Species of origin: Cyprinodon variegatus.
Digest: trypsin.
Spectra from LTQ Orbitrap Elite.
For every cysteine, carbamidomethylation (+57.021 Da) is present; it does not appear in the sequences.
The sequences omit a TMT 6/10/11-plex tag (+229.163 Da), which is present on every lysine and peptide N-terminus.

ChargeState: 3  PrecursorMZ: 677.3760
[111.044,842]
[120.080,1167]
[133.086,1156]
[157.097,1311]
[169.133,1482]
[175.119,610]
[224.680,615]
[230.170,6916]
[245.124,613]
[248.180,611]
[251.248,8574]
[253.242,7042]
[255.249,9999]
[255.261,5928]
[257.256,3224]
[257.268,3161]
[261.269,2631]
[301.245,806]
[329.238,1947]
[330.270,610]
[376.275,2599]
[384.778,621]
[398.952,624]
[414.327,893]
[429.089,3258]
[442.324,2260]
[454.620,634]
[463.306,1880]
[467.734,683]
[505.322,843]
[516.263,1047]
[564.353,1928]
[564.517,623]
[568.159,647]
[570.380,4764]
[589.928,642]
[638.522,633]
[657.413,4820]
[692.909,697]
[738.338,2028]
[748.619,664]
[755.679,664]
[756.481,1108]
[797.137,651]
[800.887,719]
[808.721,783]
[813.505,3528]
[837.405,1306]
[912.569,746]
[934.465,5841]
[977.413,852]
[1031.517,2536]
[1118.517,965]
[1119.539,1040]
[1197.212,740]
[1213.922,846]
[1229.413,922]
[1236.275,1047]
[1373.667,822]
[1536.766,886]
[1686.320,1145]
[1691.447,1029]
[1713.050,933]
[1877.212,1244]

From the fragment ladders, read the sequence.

The neutral mass calculated from the precursor m/z 677.3760 and charge 3+ is 2029.106 Da.

y series, C-terminal end first, starting from the mass of water plus a proton (19.018):
y1 175.119: +156.101 = R
y 738.338: +563.219 = a stretch that the mass alone does not identify
y 837.405: +99.067 = V
y 934.465: +97.060 = P
y 1031.517: +97.052 = P
From the end of the y ladder to the whole peptide (MH+): 998.60 = a stretch that the mass alone does not identify

We read the b series from the N-terminus, starting from a proton (1.007):
b1 329.238: +328.231 = V with the terminal +229.16
b2 442.324: +113.086 = L/I
b3 570.380: +128.056 = Q
b4 657.413: +87.033 = S
b5 756.481: +99.068 = V
b6 813.505: +57.024 = G
b7 912.569: +99.064 = V

From b 912.569, y 1031.517 and the neutral mass: 87.03 = S

Together the steps give VLQSVGVSPPV[gap 563.219]R, with each open stretch written as its mass. L is written for L/I.

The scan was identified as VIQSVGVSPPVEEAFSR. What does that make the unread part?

563.219: EEAFS, 563.223 by calculation
Whole peptide: calculated 2029.105 Da, measured 2029.106.

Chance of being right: 0.99
Interpreted peaks: 120.080 [immonium F]; 175.119 [y1]; 230.170 [cleaved tag]; 245.124 [y2-NH3]; 301.245 [a1]; 329.238 [b1]; 414.327 [a2]; 442.324 [b2]; 467.734 [y8++]; 516.263 [y9++]; 570.380 [b3]; 657.413 [b4]; 738.338 [y6]; 756.481 [b5]; 813.505 [b6]; 837.405 [y7]; 912.569 [b7]; 934.465 [y8]; 1031.517 [y9]